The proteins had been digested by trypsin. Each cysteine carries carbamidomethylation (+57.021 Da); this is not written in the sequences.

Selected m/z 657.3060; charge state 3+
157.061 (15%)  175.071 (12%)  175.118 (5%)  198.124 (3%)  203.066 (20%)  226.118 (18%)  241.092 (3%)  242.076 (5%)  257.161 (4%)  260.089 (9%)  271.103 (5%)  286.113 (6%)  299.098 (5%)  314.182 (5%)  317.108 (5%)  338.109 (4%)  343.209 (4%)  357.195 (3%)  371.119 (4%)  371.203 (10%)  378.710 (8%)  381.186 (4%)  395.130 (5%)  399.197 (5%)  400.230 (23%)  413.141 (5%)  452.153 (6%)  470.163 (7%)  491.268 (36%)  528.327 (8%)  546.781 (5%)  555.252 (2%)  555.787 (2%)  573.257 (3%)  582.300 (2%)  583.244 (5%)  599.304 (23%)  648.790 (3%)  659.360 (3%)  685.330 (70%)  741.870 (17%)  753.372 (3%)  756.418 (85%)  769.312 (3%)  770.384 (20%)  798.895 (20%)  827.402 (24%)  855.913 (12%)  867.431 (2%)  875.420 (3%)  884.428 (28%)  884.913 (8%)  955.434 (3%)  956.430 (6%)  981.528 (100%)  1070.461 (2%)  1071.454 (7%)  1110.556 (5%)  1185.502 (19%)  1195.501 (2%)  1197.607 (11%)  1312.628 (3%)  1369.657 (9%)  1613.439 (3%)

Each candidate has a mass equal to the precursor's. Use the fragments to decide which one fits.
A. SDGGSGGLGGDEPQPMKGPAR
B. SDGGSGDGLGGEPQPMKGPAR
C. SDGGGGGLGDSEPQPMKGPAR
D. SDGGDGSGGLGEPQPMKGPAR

Option: C; peptide: SDGGGGGLGDSEPQPMKGPAR. Per candidate, the matched b and y ions number 17 for A, 17 for B, 25 for C and 17 for D.

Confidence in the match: 99%
Peak labels:
- y9, 981.53
- y7, 756.42
- y13 2+, 685.33
- y9 2+, 491.27
- y19 2+, 884.43
- y17 2+, 827.40
- y4, 400.23
- y11 2+, 599.30
- b2, 203.07
- y16 2+, 798.90
- y15 2+, 770.38
- PQ internal, 226.12
- y14 2+, 741.87
- y18 2+, 855.91
- a2, 175.07
- y11, 1197.61
- y13, 1369.66
- b3, 260.09
- y5, 528.33
- y7 2+, 378.71
- b7-H2O, 470.16
- y10, 1110.56
- b6-H2O, 413.14
- y10-H2O 2+, 546.78
- b3-H2O, 242.08
- y1, 175.12
- b8-H2O, 583.24
- b4-H2O, 299.10
- b4, 317.11
- y3, 343.21
- y19-H2O 2+, 875.42
- y12, 1312.63
- y6, 659.36
- PQ-CO internal, 198.12
- PMK internal, 357.20
- y10 2+, 555.79